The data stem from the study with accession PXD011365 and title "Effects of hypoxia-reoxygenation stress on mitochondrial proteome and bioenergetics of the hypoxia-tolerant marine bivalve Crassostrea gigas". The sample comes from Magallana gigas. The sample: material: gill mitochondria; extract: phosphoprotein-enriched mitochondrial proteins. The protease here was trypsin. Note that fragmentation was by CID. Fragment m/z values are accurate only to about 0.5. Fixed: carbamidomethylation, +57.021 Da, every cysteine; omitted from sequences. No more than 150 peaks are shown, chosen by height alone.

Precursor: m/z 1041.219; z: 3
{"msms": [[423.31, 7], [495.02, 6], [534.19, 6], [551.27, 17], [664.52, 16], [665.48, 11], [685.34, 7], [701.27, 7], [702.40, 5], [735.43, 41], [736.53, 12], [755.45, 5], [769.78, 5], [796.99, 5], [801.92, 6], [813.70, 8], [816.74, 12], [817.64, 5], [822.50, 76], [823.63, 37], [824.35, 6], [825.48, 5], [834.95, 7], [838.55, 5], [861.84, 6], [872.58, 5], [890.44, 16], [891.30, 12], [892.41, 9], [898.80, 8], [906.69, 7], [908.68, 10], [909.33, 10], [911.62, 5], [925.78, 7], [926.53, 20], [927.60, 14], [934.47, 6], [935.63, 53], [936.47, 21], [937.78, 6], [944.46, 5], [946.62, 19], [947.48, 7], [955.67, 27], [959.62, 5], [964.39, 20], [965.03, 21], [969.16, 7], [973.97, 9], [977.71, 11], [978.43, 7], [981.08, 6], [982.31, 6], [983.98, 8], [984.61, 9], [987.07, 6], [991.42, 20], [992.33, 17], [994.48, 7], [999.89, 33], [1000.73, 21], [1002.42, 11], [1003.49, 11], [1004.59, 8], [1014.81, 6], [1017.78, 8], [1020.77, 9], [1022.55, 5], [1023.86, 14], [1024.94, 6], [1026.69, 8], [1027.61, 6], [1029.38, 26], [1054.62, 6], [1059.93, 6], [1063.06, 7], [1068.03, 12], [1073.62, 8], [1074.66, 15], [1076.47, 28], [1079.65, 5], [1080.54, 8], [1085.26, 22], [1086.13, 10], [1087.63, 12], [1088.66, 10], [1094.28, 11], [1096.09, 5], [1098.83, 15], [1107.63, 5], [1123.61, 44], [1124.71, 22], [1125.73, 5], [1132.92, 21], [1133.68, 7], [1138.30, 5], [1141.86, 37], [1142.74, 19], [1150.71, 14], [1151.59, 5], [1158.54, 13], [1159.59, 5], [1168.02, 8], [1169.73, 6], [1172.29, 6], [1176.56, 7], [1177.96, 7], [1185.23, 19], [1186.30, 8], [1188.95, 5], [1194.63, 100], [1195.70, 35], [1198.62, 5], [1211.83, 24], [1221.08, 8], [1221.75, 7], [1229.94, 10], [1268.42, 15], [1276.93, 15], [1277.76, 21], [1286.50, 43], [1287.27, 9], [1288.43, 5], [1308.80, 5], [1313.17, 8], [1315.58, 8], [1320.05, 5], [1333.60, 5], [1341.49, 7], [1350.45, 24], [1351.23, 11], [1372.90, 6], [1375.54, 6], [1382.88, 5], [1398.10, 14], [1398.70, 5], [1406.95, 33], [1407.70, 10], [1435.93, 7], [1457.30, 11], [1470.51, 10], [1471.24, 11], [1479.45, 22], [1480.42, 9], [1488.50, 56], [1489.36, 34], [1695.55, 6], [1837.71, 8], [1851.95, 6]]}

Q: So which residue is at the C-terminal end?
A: The residue is lysine (K).

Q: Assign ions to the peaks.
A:
y3+ +LYK 423.31
y4+ +Q 551.27
y5+ +L 664.52
y6+ +A 735.43
y7+ +S 822.50
y8+ +I 935.63
y10+ +ST 1123.61
y11+ +A 1194.63
y20++ 1098.83
b8+ 926.53
b17++ 964.39
b18++ +A 999.89
b20++ +ST 1094.28
b21++ +I 1150.71
b23++ +SA 1229.94
b24++ +L 1286.50
b25++ +Q 1350.45
b26++ +L 1406.95
b27++ +Y 1488.50
b17-H2O++ 955.67
b20-H2O++ 1085.26
b21-H2O++ 1141.86
b22-H2O++ 1185.23
b27-H2O++ 1479.45
a6+ 685.34
y6+ isotope 736.53
y7+ isotope 823.63
b8+ isotope 927.60
y8+ isotope 936.47
y10+ isotope 1124.71
y11+ isotope 1195.70

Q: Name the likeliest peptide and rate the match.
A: LQNIEDNVPDKNVFSTIASTISALQLYK
Confidence: very strong

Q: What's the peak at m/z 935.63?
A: The m/z 935.63 peak is y8+, meaning the last 8 residues (ISALQLYK), charge 1+.